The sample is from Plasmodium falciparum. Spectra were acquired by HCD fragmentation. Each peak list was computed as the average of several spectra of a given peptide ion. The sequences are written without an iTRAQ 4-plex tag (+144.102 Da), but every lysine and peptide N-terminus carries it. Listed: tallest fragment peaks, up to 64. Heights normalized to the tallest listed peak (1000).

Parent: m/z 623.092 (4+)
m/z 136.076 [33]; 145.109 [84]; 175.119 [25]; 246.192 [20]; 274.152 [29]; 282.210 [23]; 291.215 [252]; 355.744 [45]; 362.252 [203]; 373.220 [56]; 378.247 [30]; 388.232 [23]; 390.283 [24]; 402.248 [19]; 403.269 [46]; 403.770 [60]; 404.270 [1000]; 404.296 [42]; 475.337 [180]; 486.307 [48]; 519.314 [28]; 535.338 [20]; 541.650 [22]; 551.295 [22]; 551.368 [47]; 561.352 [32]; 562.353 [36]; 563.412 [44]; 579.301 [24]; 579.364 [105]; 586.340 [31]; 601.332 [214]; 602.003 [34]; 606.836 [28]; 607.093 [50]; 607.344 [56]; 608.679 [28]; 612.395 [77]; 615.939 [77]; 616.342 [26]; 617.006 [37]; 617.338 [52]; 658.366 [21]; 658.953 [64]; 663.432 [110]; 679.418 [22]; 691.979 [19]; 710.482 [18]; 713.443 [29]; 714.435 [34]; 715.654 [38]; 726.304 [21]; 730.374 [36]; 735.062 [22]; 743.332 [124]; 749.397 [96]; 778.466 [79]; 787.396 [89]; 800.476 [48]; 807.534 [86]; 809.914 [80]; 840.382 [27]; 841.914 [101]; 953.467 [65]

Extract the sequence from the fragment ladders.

A precursor at m/z 623.092 with charge 4+ means a neutral mass of 2488.339 Da.

y ions, from the C-terminus, starting at water plus a proton (19.018):
y1 291.215: +272.197 = K(+144.10)
y2 563.412: +272.197 = K(+144.10)
y3 710.482: +147.070 = F
y4 807.534: +97.052 = P
The gap from the last y ion to the whole peptide (MH+) is 1681.81, which corresponds to an unresolved gap

b ladder as read from the N-terminus, with a proton (1.007) as the base:
b1 274.152: +273.145 = E with the terminal +144.10
b2 373.220: +99.068 = V
b3 486.307: +113.087 = L/I
b4 601.332: +115.025 = D
b5 730.374: +129.042 = E
b6 787.396: +57.022 = G

Joining the ladders at b 787.396 and y 807.534: 895.42 = an unresolved gap

Result: EVLDEG[895.42]PFKK, incomplete where a mass is shown. Any L could be I.

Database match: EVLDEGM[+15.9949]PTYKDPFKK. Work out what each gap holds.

The gap of 895.42 is M[+15.9949]PTYK[+144.1021]D, calculated 895.423.
The peptide's calculated mass is 2488.337 Da.

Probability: 0.99
Peak labels: immonium Y (136.08), whole tag (145.11), b1 (274.15), y2^2 (282.21), y1 (291.22), y3^2 (355.74), b2 (373.22), internal KD (388.23), y4^2 (404.27), b3 (486.31), y9^3 (519.31), internal YKD (551.30), y2 (563.41), b4 (601.33), p-CH4SO^4 (607.09), p-CH4SO^4+i (607.34), y7^2 (679.42), y3 (710.48), b5 (730.37), internal PTYKD (749.40), y9^2 (778.47), b6 (787.40), y4 (807.53), b12^2 (841.91)